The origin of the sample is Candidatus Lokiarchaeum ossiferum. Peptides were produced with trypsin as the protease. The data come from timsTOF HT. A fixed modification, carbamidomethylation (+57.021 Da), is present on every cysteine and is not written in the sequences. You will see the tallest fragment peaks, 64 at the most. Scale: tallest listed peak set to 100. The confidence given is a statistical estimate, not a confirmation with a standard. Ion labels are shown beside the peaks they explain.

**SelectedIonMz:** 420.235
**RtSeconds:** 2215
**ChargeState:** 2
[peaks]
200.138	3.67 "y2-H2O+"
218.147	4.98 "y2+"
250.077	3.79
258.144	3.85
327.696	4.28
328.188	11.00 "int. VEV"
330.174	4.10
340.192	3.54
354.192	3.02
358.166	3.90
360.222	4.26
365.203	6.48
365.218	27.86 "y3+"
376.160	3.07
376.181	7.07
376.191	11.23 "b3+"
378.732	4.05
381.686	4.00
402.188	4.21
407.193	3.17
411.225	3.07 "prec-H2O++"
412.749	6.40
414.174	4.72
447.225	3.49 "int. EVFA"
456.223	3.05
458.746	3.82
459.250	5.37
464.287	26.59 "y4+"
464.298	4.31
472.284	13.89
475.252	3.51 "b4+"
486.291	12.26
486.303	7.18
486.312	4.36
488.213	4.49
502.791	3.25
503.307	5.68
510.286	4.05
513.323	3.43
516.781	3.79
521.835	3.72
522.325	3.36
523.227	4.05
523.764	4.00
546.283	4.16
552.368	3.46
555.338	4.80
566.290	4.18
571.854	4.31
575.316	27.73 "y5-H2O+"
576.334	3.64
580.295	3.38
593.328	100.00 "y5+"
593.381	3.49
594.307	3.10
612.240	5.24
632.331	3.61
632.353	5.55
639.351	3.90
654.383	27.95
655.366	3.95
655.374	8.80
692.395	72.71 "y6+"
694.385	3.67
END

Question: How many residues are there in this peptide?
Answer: Number of residues: 7.

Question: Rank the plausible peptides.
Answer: FVEVFAK - 99%

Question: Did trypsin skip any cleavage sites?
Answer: Missed sites: 0.

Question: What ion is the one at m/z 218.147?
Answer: m/z 218.147 represents y2+, namely the last 2 residues (AK), charge 1+.

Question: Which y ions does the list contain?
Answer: y2, y3, y4, y5 and y6.